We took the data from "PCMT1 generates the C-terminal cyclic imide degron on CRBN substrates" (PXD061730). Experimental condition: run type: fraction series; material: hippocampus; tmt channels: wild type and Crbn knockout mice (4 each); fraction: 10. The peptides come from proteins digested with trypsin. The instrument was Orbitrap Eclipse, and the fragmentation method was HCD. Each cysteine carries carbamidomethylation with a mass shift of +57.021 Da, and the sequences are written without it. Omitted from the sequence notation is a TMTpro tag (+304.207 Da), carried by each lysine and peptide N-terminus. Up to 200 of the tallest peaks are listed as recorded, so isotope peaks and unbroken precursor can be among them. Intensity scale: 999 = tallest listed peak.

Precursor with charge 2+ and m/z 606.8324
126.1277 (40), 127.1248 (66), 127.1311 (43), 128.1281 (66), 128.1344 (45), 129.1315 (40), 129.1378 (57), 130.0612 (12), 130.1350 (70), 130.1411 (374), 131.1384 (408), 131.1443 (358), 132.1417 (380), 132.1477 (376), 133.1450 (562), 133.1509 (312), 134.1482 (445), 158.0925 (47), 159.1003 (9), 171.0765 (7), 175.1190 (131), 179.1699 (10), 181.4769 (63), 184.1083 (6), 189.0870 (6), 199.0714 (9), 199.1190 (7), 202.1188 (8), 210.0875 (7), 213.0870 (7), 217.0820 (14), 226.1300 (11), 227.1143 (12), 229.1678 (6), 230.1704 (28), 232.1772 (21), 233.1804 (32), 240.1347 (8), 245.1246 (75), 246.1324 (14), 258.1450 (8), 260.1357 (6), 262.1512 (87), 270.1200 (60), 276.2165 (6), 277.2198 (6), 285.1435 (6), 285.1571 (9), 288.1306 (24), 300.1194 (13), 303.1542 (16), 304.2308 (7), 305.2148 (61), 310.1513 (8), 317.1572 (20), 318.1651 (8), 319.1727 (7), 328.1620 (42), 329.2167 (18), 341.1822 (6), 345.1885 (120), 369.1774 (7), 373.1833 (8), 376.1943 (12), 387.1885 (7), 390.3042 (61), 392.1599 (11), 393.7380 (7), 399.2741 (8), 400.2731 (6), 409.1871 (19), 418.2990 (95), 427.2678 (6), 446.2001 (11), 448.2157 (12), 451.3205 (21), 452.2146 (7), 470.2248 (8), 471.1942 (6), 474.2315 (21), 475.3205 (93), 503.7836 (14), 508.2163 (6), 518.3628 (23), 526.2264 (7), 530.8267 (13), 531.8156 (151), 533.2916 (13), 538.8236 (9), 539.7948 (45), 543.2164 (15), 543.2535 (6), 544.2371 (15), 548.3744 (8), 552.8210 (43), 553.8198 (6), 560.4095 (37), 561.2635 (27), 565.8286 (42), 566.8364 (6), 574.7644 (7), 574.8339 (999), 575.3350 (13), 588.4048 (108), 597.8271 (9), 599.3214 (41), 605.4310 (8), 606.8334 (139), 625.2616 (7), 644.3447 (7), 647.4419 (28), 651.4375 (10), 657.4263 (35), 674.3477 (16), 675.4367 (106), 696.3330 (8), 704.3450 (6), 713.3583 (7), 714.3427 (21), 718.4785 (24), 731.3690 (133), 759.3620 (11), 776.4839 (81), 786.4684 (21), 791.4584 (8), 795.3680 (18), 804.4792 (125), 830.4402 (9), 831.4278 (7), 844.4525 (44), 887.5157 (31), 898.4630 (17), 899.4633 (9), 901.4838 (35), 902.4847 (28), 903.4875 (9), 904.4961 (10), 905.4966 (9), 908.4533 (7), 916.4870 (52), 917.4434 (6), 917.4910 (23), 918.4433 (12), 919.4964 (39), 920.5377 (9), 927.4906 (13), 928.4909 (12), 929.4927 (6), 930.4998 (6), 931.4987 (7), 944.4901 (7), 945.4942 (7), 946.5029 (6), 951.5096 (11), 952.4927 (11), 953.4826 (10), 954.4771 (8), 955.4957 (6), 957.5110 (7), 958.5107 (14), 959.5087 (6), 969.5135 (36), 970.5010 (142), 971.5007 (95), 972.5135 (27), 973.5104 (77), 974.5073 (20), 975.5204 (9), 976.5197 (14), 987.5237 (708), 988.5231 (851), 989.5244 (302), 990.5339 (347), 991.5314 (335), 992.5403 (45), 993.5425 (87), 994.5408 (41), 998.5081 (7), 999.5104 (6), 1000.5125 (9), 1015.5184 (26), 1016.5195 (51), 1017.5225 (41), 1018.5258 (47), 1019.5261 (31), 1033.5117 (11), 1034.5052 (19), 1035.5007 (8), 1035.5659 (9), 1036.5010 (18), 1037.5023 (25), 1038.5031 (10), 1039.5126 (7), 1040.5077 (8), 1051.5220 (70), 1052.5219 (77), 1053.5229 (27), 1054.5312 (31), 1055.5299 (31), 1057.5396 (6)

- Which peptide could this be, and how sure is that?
  LGLSEM[+15.9949]SR (prob. 99%)

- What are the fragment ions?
  574.8339 -> precursor-CH4SO^2, 133.1450 -> reporter, 134.1482 -> reporter, 131.1384 -> reporter, 132.1417 -> reporter, 132.1477 -> reporter, 130.1411 -> reporter, 131.1443 -> reporter, 133.1509 -> reporter, 606.8334 -> precursor^2, 731.3690 -> y7-CH4SO, 175.1190 -> y1, 804.4792 -> b5, 345.1885 -> y3-CH4SO, 588.4048 -> b3, 675.4367 -> b4, 418.2990 -> b1, 475.3205 -> b2, 262.1512 -> y2, 776.4839 -> a5, 245.1246 -> y2-NH3, 130.1350 -> reporter, 128.1281 -> reporter, 127.1248 -> reporter, 390.3042 -> a1, 305.2148 -> whole tag, 129.1378 -> reporter, 158.0925 -> y1-NH3, 128.1344 -> reporter, 127.1311 -> reporter, 126.1277 -> reporter, 129.1315 -> reporter, 560.4095 -> a3, 657.4263 -> b4-H2O, 887.5157 -> b6-CH4SO, 647.4419 -> a4, 561.2635 -> y5-CH4SO, 474.2315 -> y4-CH4SO, 786.4684 -> b5-H2O, 409.1871 -> y3, 795.3680 -> y7, 674.3477 -> y6-CH4SO, 575.3350 -> precursor-CH4SO^2+i, 951.5096 -> b6, 392.1599 -> y3-NH3, 597.8271 -> precursor-H2O^2, 625.2616 -> y5

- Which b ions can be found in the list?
  b1, b2, b3, b4, b5 and b6.